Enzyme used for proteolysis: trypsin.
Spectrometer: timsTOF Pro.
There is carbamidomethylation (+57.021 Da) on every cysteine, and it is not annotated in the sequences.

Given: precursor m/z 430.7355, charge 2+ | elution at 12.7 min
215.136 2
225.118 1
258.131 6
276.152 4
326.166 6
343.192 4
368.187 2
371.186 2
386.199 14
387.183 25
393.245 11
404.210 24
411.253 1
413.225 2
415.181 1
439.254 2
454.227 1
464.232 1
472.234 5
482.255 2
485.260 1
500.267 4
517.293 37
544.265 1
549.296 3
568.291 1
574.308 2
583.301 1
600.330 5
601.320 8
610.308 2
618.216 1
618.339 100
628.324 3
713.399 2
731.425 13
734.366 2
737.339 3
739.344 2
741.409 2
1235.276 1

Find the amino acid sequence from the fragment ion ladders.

The neutral mass is 859.456 Da for the 2+ precursor at m/z 430.7355.

y series, read from the C-terminus, beginning at water plus a proton (19.018):
y2 276.152: +257.134 = a gap consistent with A + W, or E + K, or R + T
y3 404.210: +128.058 = Q
y4 517.293: +113.083 = L/I
y5 618.339: +101.046 = T
y6 731.425: +113.086 = L/I
Delta mass, final y ion to intact peptide (MH+): 129.04 = E

Together the steps give ELTLQ{257.134}, with each open stretch written as its mass. L is written for L/I.

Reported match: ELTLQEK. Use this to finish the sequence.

257.134: EK, 257.138 by calculation
Peptide mass: 859.465 Da (calculated).

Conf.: 99%
Marked peaks: 215.136 a2, 225.118 b2-H2O, 276.152 y2, 326.166 b3-H2O, 343.192 int(TLQ), 371.186 int(LQE), 386.199 y3-H2O, 387.183 y3-NH3, 404.210 y3, 439.254 b4-H2O, 472.234 int(TLQE), 500.267 y4-NH3, 517.293 y4, 568.291 b5-NH3, 600.330 y5-H2O, 618.339 y5, 731.425 y6